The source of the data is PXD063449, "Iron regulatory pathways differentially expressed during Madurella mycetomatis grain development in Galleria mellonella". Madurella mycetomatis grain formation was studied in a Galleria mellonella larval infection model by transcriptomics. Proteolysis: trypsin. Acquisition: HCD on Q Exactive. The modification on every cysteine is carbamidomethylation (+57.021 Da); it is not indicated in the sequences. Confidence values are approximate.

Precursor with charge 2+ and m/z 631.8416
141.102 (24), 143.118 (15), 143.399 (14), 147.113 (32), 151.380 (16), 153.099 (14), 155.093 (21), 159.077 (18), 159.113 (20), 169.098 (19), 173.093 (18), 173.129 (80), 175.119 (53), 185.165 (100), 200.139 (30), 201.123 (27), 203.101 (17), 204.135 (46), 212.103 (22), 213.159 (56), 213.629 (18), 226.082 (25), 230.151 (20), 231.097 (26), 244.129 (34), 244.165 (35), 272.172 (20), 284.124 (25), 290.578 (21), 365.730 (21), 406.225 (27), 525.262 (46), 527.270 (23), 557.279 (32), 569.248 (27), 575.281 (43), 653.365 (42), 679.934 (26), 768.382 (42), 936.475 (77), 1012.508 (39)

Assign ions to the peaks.
185.165 [a_2] | 936.475 [y_8] | 213.159 [b_2] | 525.262 [y_4] | 575.281 [PADKY internal] | 653.365 [y_5] | 768.382 [y_6] | 1012.508 [b_9-NH3] | 147.113 [y_1] | 284.124 [PAD internal]

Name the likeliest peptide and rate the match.
LVNPADKYQSK
Confidence: 99%

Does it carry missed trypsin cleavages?
Number missed: 1, directly after K7.

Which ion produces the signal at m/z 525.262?
m/z 525.262 is due to y_4, that is, the last 4 residues (YQSK), charge 1+.

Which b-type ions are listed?
b2.

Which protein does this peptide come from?
NADH dehydrogenase [ubiquinone] iron-sulfur protein 3, mitochondrial (MMYC01_200079, A0A150AST8), residues 65 to 75.